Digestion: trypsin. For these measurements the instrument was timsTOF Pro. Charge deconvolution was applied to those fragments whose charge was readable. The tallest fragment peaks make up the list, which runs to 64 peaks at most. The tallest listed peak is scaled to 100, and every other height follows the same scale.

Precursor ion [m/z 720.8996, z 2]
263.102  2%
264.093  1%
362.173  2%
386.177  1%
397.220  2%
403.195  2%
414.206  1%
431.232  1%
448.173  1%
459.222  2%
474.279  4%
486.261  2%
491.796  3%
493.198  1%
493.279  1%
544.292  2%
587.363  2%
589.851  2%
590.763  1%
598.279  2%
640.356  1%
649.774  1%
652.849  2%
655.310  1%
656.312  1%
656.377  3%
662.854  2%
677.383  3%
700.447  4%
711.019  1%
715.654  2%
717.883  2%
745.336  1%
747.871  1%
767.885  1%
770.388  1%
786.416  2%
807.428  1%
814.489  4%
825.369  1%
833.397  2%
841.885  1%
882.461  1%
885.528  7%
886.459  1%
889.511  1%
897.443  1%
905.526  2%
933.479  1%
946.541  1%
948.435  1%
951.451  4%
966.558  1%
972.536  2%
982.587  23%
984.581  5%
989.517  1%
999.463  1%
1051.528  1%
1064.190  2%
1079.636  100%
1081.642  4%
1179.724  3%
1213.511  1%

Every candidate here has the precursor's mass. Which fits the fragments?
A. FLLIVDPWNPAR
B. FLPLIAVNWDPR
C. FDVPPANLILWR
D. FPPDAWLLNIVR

C (FDVPPANLILWR).

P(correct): 99%
Peak identities:
263.102	b2
362.173	b3
459.222	b4
474.279	y3
491.796	y8++
493.279	PPANL internal
587.363	y4
589.851	y10++
700.447	y5
814.489	y6
885.528	y7
982.587	y8
1079.636	y9